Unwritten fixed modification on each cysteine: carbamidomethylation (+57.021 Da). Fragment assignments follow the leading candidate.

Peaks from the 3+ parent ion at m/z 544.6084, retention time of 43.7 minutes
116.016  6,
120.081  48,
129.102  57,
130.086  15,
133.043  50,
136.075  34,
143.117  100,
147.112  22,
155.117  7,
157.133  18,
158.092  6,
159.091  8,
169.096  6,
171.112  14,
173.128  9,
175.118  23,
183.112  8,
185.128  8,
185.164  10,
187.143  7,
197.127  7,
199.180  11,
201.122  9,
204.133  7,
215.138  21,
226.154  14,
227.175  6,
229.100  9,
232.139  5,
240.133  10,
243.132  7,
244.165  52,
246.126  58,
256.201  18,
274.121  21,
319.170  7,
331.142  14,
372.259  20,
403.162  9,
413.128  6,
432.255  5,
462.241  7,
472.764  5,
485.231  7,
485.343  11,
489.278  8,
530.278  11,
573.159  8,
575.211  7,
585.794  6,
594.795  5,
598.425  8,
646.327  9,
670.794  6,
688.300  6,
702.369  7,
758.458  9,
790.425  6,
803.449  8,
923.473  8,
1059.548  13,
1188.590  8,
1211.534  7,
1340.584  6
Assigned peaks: y1 +K = 147.112; y2 +P = 244.165; y3 +K = 372.259; y4 +I = 485.343; y5 +L = 598.425; y6 +C = 758.458; y8++ +GE = 472.764; y9 +N[+0.9840] = 1059.548; y9++ = 530.278; y10 +E = 1188.590; y10++ = 594.795; b2 +GL = 171.112; b3 +C = 331.142; b6 +LEN[+0.9840] = 688.300; y1-H2O = 129.102; y1-NH3 = 130.086; y2-H2O = 226.154; y10-H2O++ = 585.794; a2 = 143.117; int(CLE) = 403.162; immonium C(cam) = 133.043
Best hit: GLCLEN[+0.9840]GECLIKPK
Estimated confidence: high
Formula: C69H118N18O23S2
Calculated mass: 1630.8059 Da
Mass error: -1.5 ppm
Explained intensity: 47%
Cleavages seen: 11 of 13
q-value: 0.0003
Neutral mass: 1630.803 Da
Stretches of unproven order: G1-L2, G7-E8

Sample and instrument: The sample material stems from Phaeodactylum tricornutum. Sample details: material: cells. Enzyme: trypsin. The mass spectrometer used for acquisition was Q Exactive Plus.